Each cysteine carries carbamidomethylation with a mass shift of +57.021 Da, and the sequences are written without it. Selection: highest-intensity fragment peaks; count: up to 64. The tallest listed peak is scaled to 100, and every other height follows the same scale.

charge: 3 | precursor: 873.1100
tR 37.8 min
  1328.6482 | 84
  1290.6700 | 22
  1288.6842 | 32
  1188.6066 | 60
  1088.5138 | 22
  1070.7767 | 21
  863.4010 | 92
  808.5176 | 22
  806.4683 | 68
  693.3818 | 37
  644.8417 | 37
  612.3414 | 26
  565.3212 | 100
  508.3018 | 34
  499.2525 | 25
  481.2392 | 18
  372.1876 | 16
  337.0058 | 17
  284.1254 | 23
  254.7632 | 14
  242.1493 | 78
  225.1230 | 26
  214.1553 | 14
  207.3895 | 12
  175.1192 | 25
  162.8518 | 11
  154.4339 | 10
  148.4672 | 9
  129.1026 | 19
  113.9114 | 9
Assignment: IQAGEIGEMKDGVPEGAQLQGPVHR isolated at M+1
Assignment confidence: probable, 90%
Modifications: none
Calculated mass: 2615.3126 Da
Bonds covered: 9 of 24
Species: Homo sapiens
Residues the ladder does not order: I1-Q2, A3-E5, G7-V13, P14-Q18, P22-H24
Fragment matches: {"y1+": 175.1192, "y4+": 508.3018, "y5+": 565.3212, "y6+": 693.3818, "y7+": 806.4683, "y12+": 1288.6842, "y12++": 644.8417, "b2+": 242.1493, "b5+": 499.2525, "b6+": 612.3414, "b13+": 1328.6482, "b2-NH3+": 225.1230, "b5-H2O+": 481.2392, "a2+": 214.1553, "int. PEG": 284.1254}

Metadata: Taxon: Homo sapiens. The sample was digested using trypsin. Precursors were fragmented using HCD.